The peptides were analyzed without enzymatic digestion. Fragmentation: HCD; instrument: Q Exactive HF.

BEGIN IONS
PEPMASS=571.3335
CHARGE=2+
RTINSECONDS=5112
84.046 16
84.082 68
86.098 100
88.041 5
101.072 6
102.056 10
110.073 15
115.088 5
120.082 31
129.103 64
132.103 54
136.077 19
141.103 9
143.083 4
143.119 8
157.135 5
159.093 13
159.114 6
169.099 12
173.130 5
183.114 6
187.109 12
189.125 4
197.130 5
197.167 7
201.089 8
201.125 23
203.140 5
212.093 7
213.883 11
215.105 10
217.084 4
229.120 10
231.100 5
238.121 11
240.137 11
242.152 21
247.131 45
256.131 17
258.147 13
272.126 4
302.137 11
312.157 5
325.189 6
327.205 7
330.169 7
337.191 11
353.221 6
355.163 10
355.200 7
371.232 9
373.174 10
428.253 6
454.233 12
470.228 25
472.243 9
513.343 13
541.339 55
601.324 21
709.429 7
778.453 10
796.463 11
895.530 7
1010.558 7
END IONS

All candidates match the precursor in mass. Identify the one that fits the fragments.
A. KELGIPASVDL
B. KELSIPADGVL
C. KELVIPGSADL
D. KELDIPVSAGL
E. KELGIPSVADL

A

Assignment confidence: 0.99
Fragment matches: 84.046: imm E-H2O, 84.082: imm K-NH3, 86.098: imm L/I, 88.041: imm D, 102.056: imm E, 132.103: y1, 229.120: y2-H2O, 238.121: PAS-H2O internal, 240.137: b2-H2O, 247.131: y2, 256.131: PAS internal, 258.147: b2, 302.137: SVD internal, 353.221: b3-H2O, 355.200: PASV internal, 371.232: b3, 373.174: ASVD internal, 428.253: b4, 470.228: PASVD internal, 513.343: a5, 541.339: b5, 601.324: y6, 709.429: b7, 778.453: b8-H2O, 796.463: b8, 895.530: b9, 1010.558: b10